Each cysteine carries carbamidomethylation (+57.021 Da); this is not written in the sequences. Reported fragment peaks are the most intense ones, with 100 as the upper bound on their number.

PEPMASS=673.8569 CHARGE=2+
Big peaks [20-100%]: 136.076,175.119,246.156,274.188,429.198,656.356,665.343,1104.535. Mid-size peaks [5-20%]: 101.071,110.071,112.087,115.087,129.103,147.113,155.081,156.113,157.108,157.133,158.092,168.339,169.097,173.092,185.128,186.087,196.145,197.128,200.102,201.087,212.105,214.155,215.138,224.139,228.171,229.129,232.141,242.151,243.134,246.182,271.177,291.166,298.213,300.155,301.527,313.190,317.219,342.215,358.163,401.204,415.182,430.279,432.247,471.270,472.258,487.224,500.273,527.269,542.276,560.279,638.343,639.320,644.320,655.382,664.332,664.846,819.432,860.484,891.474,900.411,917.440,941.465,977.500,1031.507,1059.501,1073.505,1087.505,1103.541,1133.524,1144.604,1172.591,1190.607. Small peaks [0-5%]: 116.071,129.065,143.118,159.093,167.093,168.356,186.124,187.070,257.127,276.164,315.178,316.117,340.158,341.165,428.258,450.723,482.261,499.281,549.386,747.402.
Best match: RSNEITSEAALR, very strong, 99%
Precursor mass error: +3.2 ppm; Explained intensity: 32%; Bond coverage: 6 of 11; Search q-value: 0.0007; Source protein: Oxidoreductase (OGH68_20110, A0ABY6IA00); Residues: 43-54; Protein's organism: Streptomyces peucetius; Observed mass: 1345.699 Da; Order not fixed by the main ion series: S2-E4, T6-E8
Peak assignments: y(1) at 175.12, y(4) at 430.28, y(7) at 747.40, y(8) at 860.48, y(11) at 1190.61, b(4) at 487.22, b(8) at 917.44, b(10) at 1059.50, b(11) at 1172.59, y(1)-18 at 157.11, y(1)-17 at 158.09, y(2)-17 at 271.18, y(3)-17 at 342.22, b(8)-17 at 900.41, a(10) at 1031.51, a(11) at 1144.60, prec-18^2+ at 664.85, prec-17^2+ at 665.34, imm(R-17) at 112.09

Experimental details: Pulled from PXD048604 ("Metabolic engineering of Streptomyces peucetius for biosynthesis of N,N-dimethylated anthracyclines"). Source species: Streptomyces peucetius subsp. caesius. Proteins were proteolysed with trypsin. The spectra come from Q Exactive HF, and fragmentation was by HCD.